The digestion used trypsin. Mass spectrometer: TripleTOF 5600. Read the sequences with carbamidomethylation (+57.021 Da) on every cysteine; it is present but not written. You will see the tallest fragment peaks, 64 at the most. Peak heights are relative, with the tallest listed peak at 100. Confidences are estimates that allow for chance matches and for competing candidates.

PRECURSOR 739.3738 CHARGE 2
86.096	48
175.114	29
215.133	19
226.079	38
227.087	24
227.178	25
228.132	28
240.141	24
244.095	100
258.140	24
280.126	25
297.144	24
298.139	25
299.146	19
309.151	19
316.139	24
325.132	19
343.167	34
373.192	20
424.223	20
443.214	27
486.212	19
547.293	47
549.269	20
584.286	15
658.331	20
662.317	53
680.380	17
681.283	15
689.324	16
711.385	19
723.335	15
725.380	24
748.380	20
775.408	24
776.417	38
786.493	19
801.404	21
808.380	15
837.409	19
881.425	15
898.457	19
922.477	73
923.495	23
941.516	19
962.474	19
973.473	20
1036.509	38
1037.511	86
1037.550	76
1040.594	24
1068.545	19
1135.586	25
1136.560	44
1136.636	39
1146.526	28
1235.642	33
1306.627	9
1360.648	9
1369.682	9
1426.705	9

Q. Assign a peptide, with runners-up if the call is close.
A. ENVVNFIDCLVR, firm

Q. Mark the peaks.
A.
ion	m/z
y4	547.293
y5 +D	662.317
y6 +I	775.408
y7 +F	922.477
y8 +N	1036.509
y9 +V	1135.586
b2 +EN	244.095
b3 +V	343.167
b2-H2O	226.079
b4-H2O	424.223
immonium L/I	86.096

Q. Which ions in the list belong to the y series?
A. y4, y5, y6, y7, y8 and y9.